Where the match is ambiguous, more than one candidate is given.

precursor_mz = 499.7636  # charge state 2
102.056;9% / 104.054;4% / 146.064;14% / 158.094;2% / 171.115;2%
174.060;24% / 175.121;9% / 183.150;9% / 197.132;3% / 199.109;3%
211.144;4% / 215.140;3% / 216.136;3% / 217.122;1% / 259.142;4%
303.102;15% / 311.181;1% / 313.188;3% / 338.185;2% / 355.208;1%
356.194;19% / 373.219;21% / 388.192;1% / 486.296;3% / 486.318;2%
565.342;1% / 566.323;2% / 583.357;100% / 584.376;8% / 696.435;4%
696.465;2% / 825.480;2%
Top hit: [Acetyl]-MEIPIPTR, 0.99
Elemental formula: C44H75N11O13S
Theoretical neutral mass: 997.5267 Da
Matched intensity: 90%
Organism: Arachis hypogaea
Fragment matches:
175.121: y1
373.219: y3
486.296: y4
583.357: y5
696.435: y6
825.480: y7
174.060: b1
303.102: b2
158.094: y1-17
259.142: y2-17
355.208: y3-18
356.194: y3-17
565.342: y5-18
566.323: y5-17
146.064: a1
388.192: a3
183.150: internal IP-28
199.109: internal PT
211.144: internal IP
102.056: immonium E
104.054: immonium M

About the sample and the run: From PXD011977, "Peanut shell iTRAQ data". Species sampled: Arachis hypogaea. Protease: trypsin. The instrument in this experiment was TripleTOF 5600.